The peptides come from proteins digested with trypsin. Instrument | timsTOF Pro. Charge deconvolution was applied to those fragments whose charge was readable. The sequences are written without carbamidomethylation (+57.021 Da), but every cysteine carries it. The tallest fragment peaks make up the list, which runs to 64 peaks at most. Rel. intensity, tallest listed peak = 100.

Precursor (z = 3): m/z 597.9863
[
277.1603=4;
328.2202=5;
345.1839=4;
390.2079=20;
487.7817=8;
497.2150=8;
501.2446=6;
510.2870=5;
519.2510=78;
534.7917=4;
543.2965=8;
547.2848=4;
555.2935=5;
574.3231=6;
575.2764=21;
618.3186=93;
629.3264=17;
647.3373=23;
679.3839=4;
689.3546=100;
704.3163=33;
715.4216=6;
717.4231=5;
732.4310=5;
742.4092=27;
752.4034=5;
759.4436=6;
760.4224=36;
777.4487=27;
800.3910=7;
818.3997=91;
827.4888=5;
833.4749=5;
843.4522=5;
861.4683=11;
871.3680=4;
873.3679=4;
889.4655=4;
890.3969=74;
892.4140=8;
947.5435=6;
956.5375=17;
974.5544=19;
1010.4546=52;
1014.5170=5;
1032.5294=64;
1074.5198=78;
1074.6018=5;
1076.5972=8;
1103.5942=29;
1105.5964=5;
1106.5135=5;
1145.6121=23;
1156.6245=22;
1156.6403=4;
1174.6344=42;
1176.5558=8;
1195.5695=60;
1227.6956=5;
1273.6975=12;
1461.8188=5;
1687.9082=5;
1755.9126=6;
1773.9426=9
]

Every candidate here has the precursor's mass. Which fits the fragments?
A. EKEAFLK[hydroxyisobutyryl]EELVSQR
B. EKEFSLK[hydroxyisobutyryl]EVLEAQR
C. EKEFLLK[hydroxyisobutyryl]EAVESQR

Option C. Number of matched b and y ions: 1 for A, 1 for B and 15 for C.

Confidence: 90%
Fragment annotation:
| m/z | ion |
|---|---|
| 328.2202 | internal LK[hydroxyisobutyryl] |
| 345.1839 | y6++ |
| 390.2079 | y3 |
| 487.7817 | b7++ |
| 501.2446 | y4-H2O |
| 519.2510 | y4 |
| 543.2965 | b8-H2O++ |
| 618.3186 | y5 |
| 629.3264 | b5-H2O |
| 647.3373 | b5 |
| 689.3546 | y6 |
| 732.4310 | a6 |
| 742.4092 | b6-H2O |
| 760.4224 | b6 |
| 800.3910 | y7-H2O |
| 818.3997 | y7 |
| 956.5375 | b7-H2O |
| 974.5544 | b7 |
| 1014.5170 | y8-H2O |
| 1032.5294 | y8 |
| 1103.5942 | b8 |
| 1145.6121 | y9 |
| 1156.6245 | b9-H2O |
| 1174.6344 | b9 |
| 1273.6975 | b10 |